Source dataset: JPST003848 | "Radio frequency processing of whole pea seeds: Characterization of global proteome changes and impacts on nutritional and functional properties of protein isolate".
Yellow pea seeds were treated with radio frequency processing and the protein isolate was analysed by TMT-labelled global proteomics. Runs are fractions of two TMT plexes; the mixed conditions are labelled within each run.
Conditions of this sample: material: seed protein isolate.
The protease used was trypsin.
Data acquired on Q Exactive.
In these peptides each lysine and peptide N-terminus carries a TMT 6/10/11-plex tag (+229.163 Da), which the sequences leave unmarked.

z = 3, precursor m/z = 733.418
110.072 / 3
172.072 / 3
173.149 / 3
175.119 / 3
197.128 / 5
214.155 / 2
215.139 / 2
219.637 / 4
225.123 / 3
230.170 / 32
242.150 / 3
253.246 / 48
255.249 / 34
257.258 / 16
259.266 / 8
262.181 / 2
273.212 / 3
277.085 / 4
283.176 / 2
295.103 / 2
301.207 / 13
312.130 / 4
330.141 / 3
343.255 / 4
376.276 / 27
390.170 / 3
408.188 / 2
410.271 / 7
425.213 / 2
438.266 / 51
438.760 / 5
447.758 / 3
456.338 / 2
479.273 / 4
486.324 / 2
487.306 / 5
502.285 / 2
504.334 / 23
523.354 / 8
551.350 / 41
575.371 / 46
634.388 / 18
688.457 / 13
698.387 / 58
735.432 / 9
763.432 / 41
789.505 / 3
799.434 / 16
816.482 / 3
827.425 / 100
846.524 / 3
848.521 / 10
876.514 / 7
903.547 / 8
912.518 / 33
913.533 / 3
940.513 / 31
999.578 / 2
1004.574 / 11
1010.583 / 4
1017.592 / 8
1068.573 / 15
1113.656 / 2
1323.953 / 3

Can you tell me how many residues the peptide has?
16 residues long.

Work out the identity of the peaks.
mz,ion
376.276,y_1 +K
504.334,y_2 +Q
575.371,y_3 +A
688.457,y_4 +I
789.505,y_5 +T
846.524,y_6 +G
903.547,y_7 +G
1017.592,y_8 +N
301.207,b_1 +A
438.266,b_2 +H
219.637,b_2++
551.350,b_3 +I
698.387,b_4 +M(ox)
827.425,b_5 +E
940.513,b_6 +I
1068.573,b_7 +Q
486.324,y_2-H2O
487.306,y_2-NH3
999.578,y_8-H2O
1113.656,y_9-NH3
634.388,b_4-CH4SO
763.432,b_5-CH4SO
876.514,b_6-CH4SO
1004.574,b_7-CH4SO
273.212,a_1
410.271,a_2
523.354,a_3
799.434,a_5
912.518,a_6
172.072,int(NG)
197.128,int(TI-H2O)
214.155,int(IQ-CO)
215.139,int(TI)
242.150,int(IQ)
277.085,int(M(ox)E)
330.141,int(NGGT)
390.170,int(IM(ox)E)
110.072,immonium H
230.170,cleaved tag

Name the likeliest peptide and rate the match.
AHIM(ox)EIQINGGTIAQK [firm, 99%]

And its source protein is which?
60S ribosomal protein L3 (KIW84_065169, A0A9D4WFY5, Pisum sativum), residues 179 to 194.